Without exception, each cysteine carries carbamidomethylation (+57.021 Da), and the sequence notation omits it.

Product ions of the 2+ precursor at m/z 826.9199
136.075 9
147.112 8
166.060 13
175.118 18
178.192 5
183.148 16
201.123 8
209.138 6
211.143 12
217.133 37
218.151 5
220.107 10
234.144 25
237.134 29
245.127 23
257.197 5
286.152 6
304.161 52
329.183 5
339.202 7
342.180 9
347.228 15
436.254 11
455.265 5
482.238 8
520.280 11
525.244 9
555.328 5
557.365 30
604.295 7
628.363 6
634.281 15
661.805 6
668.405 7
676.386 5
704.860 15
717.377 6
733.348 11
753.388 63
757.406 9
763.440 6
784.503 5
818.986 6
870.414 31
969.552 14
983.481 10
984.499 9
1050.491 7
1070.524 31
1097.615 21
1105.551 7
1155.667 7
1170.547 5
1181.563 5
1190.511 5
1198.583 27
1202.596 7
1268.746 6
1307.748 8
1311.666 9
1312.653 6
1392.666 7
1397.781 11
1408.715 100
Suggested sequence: FPPIQSIHVSQDER
Reliability: confident
Molecular formula: C73H113N21O23 | Intensity explained: 62% | Bond coverage: 11 of 13 | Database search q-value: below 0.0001 | Protein match: H(+)/Cl(-) exchange transporter 7 (CLCN7, P51798) | Location: 718-731 | Neutral mass: 1651.825 Da | Order taken from the database: S10-D12
Fragment ions: 1408.715 [y12]; 753.388 [y13++]; 304.161 [y2]; 217.133 [a2]; 1070.524 [y9]; 870.414 [y7]; 237.134 [internal HV]; 1198.583 [y10]; 245.127 [b2]; 175.118 [y1]; 183.148 [internal PI-CO]; 704.860 [y12++]; 634.281 [y5]; 211.143 [internal PI]; 436.254 [internal PPIQ]; 733.348 [y6]; 983.481 [y8]; 342.180 [b3]; 1311.666 [y11]; 201.123 [internal SI]; 339.202 [internal PIQ]; 286.152 [y2-H2O]; 209.138 [internal HV-CO]; 455.265 [b4]; 329.183 [internal IQS]; 1181.563 [y10-NH3]
Likely also present: KKELEEIVQPIISK/2 at m/z 827.49, with 147.112 [y1]; 234.144 [y2]; 257.197 [b2]; 347.228 [y3]; 557.365 [y5]; 628.363 [b5]; 757.406 [b6]; 1097.615 [b9]; 1155.667 [y10]; 1268.746 [y11]; 1307.748 [b11]; 1397.781 [y12]

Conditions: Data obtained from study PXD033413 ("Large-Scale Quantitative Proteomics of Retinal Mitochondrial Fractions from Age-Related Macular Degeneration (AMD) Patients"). The sample derives from Homo sapiens. The proteins were cleaved with trypsin. The measurements were made on Orbitrap Fusion Lumos.